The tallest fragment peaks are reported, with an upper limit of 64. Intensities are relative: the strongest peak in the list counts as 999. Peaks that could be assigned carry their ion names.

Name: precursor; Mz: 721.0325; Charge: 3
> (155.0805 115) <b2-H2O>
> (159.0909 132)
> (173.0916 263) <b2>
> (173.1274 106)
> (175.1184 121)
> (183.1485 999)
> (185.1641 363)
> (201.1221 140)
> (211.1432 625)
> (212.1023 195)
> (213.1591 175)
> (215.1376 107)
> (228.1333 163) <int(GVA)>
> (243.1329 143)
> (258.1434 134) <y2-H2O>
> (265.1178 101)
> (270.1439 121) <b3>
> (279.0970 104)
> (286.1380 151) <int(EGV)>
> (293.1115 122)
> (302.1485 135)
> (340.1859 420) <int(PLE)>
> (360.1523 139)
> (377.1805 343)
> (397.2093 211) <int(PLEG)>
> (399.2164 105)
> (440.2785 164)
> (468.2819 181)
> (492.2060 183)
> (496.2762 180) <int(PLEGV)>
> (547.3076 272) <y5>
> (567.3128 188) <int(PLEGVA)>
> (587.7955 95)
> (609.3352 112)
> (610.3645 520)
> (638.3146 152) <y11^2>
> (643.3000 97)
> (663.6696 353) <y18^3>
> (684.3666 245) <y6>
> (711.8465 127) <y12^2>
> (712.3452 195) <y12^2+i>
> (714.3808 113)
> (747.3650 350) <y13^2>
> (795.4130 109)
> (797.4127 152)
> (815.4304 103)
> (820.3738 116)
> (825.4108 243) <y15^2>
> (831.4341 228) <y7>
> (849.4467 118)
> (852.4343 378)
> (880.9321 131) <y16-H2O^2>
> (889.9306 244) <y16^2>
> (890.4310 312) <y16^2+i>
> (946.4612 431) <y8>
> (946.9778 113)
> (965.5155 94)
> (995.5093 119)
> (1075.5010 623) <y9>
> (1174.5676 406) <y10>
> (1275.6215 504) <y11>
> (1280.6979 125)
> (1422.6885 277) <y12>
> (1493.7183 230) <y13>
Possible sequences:
#1 TAPLEGVAFTVEDFHSALEK [confident, 99%]
Formula: C98H149N23O32
Theoretical neutral mass: 2160.0739 Da
Precursor error: +0.8 ppm
Cleavages seen: 13 of 19
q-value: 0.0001

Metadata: This sample is of Nicotiana benthamiana origin. Sample details: material: leaf; treatment: biotin labelling; time: 2 h; extract: streptavidin enrichment of biotinylated proteins. Cleavage enzyme: trypsin. The peptide ions were fragmented by HCD; the mass spectrometer was Q Exactive.